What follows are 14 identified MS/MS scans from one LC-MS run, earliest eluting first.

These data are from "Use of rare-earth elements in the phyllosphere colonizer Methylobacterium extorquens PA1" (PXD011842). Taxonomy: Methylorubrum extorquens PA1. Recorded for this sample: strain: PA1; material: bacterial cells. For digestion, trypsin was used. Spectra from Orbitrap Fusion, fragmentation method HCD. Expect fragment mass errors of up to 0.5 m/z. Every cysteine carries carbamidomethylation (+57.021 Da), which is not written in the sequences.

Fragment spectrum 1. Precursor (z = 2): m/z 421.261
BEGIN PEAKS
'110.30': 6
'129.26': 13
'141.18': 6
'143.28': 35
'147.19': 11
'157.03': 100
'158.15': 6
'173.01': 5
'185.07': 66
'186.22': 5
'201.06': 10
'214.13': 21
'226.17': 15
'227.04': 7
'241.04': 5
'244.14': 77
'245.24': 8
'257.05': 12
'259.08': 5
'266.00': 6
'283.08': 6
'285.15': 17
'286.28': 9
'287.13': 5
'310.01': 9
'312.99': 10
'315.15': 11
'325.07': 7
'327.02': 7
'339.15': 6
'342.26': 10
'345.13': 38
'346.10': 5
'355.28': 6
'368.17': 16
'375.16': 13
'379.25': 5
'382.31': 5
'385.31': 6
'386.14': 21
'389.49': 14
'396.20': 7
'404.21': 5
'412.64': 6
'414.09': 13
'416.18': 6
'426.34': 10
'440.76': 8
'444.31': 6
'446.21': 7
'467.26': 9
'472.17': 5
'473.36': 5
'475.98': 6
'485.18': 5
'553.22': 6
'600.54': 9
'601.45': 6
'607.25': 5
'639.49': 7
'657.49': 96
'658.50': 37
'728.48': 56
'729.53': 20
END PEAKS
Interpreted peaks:
147.19	y1
244.14	y2
345.13	y3
444.31	y4
600.54	y6
657.49	y7
728.48	y8
185.07	b2
226.17	y2-H2O
426.34	y4-H2O
639.49	y7-H2O
157.03	a2
214.13	a3
658.50	y7 M+1
729.53	y8 M+1
Likeliest peptide: IAGGVVTPK (firm)
Share of listed intensity explained: 58%; Backbone bonds with an ion: 7 of 8

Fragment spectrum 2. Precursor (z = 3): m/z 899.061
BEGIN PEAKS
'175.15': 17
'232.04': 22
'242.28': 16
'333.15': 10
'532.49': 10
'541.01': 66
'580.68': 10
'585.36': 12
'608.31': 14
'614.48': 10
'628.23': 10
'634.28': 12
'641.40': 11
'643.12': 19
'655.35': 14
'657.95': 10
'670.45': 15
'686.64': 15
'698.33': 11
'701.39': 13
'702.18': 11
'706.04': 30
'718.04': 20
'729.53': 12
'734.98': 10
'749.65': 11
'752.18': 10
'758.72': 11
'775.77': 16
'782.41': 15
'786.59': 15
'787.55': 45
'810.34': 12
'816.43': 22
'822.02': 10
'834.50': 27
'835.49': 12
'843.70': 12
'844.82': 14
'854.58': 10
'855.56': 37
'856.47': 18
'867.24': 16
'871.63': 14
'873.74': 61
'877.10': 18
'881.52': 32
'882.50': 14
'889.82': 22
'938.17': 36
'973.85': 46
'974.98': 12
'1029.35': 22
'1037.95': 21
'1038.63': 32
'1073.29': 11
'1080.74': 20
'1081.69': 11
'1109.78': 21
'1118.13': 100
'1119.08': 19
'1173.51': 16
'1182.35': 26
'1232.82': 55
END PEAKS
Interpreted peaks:
175.15	y1
698.33	y6
854.58	y7
1080.74	y9
541.01	y9++
752.18	y12++
787.55	y13++
844.82	y14++
873.74	y15++
938.17	y16++
973.85	y17++
1037.95	y18++
1118.13	y19++
1182.35	y20++
1232.82	y21++
232.04	b2
333.15	b3
1081.69	y9 M+1
Likeliest peptide: ACTQCEAEGDACFDPERNPALKR (firm)
Share of listed intensity explained: 44%; Backbone bonds with an ion: 14 of 22

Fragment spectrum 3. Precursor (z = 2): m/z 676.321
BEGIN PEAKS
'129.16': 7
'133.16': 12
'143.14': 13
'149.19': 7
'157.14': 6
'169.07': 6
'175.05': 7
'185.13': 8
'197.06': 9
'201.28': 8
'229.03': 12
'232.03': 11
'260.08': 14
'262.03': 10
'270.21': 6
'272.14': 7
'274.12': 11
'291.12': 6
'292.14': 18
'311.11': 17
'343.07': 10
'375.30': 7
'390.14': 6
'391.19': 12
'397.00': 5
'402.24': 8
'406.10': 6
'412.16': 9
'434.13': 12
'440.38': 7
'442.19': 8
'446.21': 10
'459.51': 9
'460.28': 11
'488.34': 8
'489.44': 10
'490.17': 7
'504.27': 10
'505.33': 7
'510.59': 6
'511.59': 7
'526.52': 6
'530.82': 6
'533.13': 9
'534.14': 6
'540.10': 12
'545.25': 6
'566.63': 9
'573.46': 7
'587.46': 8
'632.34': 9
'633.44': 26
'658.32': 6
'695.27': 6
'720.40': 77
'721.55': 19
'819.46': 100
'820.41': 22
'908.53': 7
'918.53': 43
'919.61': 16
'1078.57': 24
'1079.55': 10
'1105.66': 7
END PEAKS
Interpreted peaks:
175.05	y1
375.30	y3
504.27	y4
633.44	y5
720.40	y6
819.46	y7
918.53	y8
1078.57	y9
143.14	b2
274.12	b3
434.13	b4
533.13	b5
632.34	b6
157.14	y1-H2O
530.82	y9-H2O++
406.10	a4
721.55	y6 M+1
820.41	y7 M+1
919.61	y8 M+1
1079.55	y9 M+1
Likeliest peptide: AAMCVVSEELSR (firm)
Share of listed intensity explained: 53%; Backbone bonds with an ion: 9 of 11

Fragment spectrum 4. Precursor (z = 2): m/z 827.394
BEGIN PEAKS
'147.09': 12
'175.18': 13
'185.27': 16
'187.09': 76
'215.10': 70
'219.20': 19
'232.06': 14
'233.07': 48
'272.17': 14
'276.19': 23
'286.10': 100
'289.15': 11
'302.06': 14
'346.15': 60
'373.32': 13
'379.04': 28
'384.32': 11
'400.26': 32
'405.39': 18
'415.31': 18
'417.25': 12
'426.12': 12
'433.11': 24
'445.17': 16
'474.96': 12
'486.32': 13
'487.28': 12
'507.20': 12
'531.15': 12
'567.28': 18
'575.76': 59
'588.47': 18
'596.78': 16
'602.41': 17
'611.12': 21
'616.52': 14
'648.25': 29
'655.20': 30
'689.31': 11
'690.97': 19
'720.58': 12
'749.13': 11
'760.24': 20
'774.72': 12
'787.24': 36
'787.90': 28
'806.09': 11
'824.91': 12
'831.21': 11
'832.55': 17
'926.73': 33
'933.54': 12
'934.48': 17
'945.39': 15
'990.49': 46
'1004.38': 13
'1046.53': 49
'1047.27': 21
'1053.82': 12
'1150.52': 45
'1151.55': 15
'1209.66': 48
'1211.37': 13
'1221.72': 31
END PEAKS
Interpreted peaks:
147.09	y1
276.19	y2
588.47	y5
832.55	y7
933.54	y8
990.49	y9
1150.52	y10
575.76	y10++
1221.72	y11
720.58	y13++
215.10	b2
286.10	b3
433.11	b4
415.31	b4-H2O
486.32	b5-H2O
187.09	a2
405.39	a4
1151.55	y10 M+1
Likeliest peptide: TLAFACGTDEQALEK (firm)
Share of listed intensity explained: 40%; Backbone bonds with an ion: 10 of 14

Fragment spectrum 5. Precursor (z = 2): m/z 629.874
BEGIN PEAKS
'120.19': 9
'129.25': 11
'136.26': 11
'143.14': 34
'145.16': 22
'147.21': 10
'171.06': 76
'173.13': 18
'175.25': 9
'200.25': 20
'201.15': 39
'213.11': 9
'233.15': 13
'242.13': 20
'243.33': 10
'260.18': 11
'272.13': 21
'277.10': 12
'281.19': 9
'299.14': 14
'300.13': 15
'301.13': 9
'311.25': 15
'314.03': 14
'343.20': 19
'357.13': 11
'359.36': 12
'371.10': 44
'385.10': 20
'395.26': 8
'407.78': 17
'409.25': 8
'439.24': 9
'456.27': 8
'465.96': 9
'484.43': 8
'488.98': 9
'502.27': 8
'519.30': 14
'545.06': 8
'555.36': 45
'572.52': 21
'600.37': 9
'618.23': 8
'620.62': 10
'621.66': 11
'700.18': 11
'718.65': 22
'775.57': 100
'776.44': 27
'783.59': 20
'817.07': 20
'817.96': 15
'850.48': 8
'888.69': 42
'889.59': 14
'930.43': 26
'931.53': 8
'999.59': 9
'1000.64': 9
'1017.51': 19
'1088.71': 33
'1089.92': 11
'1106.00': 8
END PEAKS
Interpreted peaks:
147.21	y1
359.36	y3
555.36	y5
718.65	y6
775.57	y7
888.69	y8
1017.51	y9
1088.71	y10
545.06	y10++
171.06	b2
242.13	b3
371.10	b4
484.43	b5
999.59	y9-H2O
143.14	a2
343.20	a4
456.27	a5
136.26	immonium Y
776.44	y7 M+1
889.59	y8 M+1
Likeliest peptide: VAAEIGYPVLVK (firm)
Share of listed intensity explained: 49%; Backbone bonds with an ion: 8 of 11

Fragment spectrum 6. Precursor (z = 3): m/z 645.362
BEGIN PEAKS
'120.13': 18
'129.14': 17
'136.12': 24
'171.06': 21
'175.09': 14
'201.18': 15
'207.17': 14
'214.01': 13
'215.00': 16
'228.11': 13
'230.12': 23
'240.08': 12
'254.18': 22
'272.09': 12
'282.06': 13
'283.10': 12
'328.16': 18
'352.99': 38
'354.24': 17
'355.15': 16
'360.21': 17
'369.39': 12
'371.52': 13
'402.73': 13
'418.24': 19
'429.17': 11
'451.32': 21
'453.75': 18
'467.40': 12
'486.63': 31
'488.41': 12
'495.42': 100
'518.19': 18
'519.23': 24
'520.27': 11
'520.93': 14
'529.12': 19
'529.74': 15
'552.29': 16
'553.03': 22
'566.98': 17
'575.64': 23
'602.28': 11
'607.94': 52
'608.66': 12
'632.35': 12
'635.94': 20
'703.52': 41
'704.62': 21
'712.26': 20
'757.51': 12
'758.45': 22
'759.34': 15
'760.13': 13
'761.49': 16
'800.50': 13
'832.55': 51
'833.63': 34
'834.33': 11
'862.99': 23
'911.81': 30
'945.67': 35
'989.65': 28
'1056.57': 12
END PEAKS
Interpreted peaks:
418.24	y4
632.35	y6
832.55	y8
945.67	y9
989.65	b9
495.42	b9++
486.63	b9-H2O++
703.52	y7 or b6
136.12	immonium Y
833.63	y8 M+1
Likeliest peptide: RVVYGQTNAIEALTSAIK (firm)
Share of listed intensity explained: 29%; Backbone bonds with an ion: 4 of 17

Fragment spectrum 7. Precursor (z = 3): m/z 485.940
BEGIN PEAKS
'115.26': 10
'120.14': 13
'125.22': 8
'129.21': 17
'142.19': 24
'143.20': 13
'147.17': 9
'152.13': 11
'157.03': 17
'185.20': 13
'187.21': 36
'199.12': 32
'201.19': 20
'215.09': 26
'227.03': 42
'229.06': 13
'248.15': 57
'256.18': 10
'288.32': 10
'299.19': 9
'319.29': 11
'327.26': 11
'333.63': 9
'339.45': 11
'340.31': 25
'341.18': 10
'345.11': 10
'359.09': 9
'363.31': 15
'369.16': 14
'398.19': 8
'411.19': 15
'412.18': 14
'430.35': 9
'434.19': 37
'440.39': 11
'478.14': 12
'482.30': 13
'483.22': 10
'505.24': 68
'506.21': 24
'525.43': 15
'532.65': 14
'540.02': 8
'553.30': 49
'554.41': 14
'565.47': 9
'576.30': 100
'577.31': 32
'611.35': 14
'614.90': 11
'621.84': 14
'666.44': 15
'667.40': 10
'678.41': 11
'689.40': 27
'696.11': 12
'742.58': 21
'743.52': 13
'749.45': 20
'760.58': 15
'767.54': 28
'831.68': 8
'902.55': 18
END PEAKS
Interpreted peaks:
147.17	y1
248.15	y2
363.31	y3
434.19	y4
505.24	y5
576.30	y6
689.40	y7
902.55	y10
215.09	b2
678.41	b7-H2O
749.45	b8-H2O
187.21	a2
345.11	y7++ or y3-H2O
506.21	y5 M+1
577.31	y6 M+1
Likeliest peptide: LTPELAAAIAAADTK (firm)
Share of listed intensity explained: 40%; Backbone bonds with an ion: 9 of 14

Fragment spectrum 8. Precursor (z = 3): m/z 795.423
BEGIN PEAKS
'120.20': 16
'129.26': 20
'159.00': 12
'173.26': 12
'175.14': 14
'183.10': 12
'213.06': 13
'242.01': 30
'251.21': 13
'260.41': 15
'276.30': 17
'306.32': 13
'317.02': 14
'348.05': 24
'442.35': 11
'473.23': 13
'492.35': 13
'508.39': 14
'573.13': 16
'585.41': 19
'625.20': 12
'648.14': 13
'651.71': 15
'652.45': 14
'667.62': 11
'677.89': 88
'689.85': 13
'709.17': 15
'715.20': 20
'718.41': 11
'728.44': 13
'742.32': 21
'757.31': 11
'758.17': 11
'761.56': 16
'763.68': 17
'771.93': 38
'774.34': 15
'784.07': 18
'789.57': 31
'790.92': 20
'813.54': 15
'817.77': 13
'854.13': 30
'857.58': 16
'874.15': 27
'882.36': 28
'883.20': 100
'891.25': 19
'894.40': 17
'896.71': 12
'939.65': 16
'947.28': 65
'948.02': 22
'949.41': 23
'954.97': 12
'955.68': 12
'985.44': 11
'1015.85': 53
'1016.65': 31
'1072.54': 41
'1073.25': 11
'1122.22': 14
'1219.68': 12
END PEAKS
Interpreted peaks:
175.14	y1
585.41	y5
896.71	y8
854.13	y15++
947.28	y17++
1015.85	y18++
1072.54	y19++
715.20	y19+++
771.93	y21+++
242.01	b3
492.35	b5
948.02	b18-H2O++
882.36	b9 or y16++
789.57	precursor-H2O+++
120.20	immonium F
Likeliest peptide: AAVLHEGGFRFDMGPTILTVPR (good)
Share of listed intensity explained: 32%; Backbone bonds with an ion: 8 of 21

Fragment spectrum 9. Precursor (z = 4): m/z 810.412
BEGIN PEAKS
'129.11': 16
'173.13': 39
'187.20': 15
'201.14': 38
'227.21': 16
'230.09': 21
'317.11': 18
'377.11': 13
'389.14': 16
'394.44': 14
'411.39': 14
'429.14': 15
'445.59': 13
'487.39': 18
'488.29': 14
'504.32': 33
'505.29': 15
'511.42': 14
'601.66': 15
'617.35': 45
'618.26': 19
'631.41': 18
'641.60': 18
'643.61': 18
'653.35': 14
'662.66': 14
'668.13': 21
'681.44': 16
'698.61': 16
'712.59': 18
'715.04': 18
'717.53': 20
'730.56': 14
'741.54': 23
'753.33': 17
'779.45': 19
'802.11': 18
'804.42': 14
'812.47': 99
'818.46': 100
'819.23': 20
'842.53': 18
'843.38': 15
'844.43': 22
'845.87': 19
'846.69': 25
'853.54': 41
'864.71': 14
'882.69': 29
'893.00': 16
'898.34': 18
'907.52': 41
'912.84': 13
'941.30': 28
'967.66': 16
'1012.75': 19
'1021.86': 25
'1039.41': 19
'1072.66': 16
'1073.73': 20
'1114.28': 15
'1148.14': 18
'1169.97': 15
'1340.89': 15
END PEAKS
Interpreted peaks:
389.14	y3
504.32	y4
617.35	y5
730.56	y6
844.43	y7
1021.86	y18++
1114.28	y20++
818.46	y22+++
201.14	b2
429.14	b4
173.13	a2
618.26	y5 M+1
Likeliest peptide: SILDEAGTPQGQTQQTDKPVNADNLLDTLR (good)
Share of listed intensity explained: 27%; Backbone bonds with an ion: 10 of 29

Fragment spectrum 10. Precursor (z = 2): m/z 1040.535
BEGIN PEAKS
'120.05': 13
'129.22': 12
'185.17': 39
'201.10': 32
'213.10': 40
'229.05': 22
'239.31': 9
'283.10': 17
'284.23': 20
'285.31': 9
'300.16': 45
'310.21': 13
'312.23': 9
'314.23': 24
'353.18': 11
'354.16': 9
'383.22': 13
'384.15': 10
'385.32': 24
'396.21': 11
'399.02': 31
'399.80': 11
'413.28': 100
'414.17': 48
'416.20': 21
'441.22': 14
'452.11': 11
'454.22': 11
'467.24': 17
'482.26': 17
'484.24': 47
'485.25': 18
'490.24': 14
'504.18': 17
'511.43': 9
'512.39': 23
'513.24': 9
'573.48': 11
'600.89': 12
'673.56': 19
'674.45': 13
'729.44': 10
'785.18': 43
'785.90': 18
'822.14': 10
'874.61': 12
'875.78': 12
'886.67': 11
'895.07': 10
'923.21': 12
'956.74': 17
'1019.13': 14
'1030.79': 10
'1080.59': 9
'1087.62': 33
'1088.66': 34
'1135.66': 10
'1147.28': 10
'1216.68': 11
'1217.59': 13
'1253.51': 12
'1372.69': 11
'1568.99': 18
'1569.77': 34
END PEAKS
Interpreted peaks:
416.20	y4
673.56	y7
1087.62	y11
1216.68	y12
1372.69	y14
1568.99	y16
785.18	y16++
213.10	b2
284.23	b3
413.28	b4
512.39	b5
129.22	y1-H2O
185.17	a2
385.32	a4
513.24	b5 M+1
Likeliest peptide: VLAEVPVGVEPEGMGLSPDGK (good)
Share of listed intensity explained: 35%; Backbone bonds with an ion: 9 of 20

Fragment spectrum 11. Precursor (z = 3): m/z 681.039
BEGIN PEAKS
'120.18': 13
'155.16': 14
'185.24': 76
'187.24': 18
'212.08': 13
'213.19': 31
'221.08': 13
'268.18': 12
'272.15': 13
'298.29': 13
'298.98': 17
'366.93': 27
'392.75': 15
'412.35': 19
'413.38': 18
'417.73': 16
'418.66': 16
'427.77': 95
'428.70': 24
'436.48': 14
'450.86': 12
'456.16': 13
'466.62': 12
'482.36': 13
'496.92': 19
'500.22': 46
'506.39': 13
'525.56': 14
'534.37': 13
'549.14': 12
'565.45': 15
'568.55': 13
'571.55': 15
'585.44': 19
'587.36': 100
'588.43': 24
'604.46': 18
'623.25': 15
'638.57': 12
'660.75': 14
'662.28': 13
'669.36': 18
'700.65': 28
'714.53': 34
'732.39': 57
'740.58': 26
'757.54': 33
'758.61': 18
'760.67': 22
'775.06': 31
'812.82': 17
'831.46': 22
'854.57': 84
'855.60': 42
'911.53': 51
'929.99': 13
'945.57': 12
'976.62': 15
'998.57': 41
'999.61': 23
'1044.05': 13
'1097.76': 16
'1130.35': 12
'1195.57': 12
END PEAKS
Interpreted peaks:
587.36	y5
757.54	y7
854.57	y8
427.77	y8++
911.53	y9
998.57	y10
1097.76	y11
213.19	b2
185.24	a2
482.36	a5 or y4-H2O
500.22	y4 or y10++
120.18	immonium F
588.43	y5 M+1
758.61	y7 M+1
855.60	y8 M+1
999.61	y10 M+1
Likeliest peptide: IVPTVFSEAVSGPGLSPVER (good)
Share of listed intensity explained: 46%; Backbone bonds with an ion: 7 of 19

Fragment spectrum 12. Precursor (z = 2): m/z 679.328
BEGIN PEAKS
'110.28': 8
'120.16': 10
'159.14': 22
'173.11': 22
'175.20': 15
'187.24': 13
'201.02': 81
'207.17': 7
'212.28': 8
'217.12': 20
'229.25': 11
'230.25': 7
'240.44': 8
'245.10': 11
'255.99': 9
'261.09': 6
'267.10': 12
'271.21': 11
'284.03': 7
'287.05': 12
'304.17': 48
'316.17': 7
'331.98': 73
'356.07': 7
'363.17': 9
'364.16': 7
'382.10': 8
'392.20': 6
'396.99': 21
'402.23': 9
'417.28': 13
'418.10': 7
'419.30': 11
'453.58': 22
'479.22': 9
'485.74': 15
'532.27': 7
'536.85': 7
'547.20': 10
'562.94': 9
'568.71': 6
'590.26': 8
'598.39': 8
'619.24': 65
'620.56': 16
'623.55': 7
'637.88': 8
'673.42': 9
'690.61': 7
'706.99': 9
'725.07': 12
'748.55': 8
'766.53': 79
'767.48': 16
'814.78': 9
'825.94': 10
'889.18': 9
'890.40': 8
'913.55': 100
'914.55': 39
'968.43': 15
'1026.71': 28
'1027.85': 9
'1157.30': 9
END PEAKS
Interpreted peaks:
175.20	y1
419.30	y3
532.27	y4
619.24	y5
766.53	y6
913.55	y7
1026.71	y8
201.02	b2
331.98	b3
402.23	y3-NH3
173.11	a2
417.28	a4
304.17	y2 or a3
120.16	immonium F
767.48	y6 M+1
914.55	y7 M+1
1027.85	y8 M+1
Likeliest peptide: AEMIFFSIDER (firm)
Share of listed intensity explained: 57%; Backbone bonds with an ion: 8 of 10

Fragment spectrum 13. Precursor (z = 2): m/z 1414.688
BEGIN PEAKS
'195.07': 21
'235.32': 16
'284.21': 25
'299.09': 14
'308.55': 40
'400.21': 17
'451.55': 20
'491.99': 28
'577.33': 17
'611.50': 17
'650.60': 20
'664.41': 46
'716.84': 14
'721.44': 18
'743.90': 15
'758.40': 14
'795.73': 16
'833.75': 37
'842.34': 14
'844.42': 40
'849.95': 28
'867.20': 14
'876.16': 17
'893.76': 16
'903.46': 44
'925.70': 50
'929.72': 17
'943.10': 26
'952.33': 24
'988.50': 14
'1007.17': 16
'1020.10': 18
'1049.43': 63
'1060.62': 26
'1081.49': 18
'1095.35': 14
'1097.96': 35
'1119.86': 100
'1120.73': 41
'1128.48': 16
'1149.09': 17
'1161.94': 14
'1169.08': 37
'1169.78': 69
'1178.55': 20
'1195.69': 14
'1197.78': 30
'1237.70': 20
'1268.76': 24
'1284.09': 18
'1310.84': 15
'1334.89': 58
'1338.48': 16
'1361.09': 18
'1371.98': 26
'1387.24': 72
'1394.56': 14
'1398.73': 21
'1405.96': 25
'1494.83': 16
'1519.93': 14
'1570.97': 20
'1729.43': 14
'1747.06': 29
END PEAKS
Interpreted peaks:
903.46	y8
1334.89	y13
1747.06	y17
1119.86	y21++
1169.08	y22++
1284.09	y24++
1195.69	b10
1310.84	b11
1494.83	b13
1007.17	b19++
235.32	a2
1178.55	y11 or b10-NH3
Likeliest peptide: YVNDVPWAHLDIAGVGMSSTPSEINR (good)
Share of listed intensity explained: 23%; Backbone bonds with an ion: 9 of 25

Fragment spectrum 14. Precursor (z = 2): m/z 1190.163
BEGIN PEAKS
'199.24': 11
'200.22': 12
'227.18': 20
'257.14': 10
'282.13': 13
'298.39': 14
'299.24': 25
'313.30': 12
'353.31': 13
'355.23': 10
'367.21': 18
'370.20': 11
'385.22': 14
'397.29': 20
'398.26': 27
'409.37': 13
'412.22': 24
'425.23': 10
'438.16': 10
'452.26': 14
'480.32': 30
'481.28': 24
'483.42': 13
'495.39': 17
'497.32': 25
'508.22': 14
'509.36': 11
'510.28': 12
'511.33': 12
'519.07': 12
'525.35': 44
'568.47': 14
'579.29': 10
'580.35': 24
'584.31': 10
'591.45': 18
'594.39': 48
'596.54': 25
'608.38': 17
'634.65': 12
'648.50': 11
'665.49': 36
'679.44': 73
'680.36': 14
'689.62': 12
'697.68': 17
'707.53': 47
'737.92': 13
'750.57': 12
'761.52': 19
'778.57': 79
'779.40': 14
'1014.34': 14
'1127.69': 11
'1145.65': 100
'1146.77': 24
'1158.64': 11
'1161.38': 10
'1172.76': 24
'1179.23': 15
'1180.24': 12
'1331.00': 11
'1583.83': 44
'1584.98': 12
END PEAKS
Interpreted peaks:
1145.65	y10
1583.83	y14
299.24	b3
412.22	b4
525.35	b5
596.54	b6
257.14	y2-H2O
370.20	y3-H2O
1127.69	y10-H2O
282.13	b3-NH3
579.29	b6-NH3
679.44	b7-H2O
778.57	b8-H2O
497.32	a5
568.47	a6
779.40	b8-H2O M+1
1146.77	y10 M+1
1584.98	y14 M+1
Likeliest peptide: VAQLLATVPDLLPPEYAAELQK (good)
Share of listed intensity explained: 42%; Backbone bonds with an ion: 6 of 21